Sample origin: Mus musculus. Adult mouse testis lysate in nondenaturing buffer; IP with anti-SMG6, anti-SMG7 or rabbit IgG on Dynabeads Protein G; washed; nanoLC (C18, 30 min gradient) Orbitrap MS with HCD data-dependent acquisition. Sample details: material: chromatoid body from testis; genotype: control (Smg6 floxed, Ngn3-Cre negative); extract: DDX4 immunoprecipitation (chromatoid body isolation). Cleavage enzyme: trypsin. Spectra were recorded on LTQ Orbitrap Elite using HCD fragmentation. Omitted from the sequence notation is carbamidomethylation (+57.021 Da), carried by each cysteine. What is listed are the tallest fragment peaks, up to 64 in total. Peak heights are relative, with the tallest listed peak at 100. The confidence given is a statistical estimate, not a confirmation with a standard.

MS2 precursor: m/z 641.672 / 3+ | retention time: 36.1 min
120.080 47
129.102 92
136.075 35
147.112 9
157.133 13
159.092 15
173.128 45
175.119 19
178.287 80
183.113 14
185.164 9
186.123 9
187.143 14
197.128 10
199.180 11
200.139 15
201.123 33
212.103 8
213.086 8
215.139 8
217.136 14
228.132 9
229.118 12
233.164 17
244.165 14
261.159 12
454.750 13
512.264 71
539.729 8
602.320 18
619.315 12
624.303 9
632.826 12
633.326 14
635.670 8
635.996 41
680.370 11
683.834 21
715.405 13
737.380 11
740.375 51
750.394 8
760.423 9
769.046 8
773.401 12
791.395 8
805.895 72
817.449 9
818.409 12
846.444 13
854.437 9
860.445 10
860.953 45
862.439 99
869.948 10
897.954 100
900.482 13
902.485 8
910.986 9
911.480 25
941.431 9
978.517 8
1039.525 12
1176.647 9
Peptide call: KAIMIEVDDRTEAYLR (near certain)
Intensity explained: 46%; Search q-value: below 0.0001; Protein's organism: Mus musculus; Order taken from the database: V7-D8, R10-Y14
Assigned peaks:
136.08 immonium Y
175.12 y(1)
183.11 b(2)-NH3
200.14 b(2)
201.12 EV-CO internal
229.12 EV internal
454.75 y(7)^2
512.26 y(8)^2
619.32 y(10)^2
635.67 p-H2O^3
636.00 p-NH3^3
683.83 y(11)^2
740.38 y(12)^2
805.90 y(13)^2
818.41 b(14)^2
862.44 y(14)^2
897.95 y(15)^2
900.48 b(8)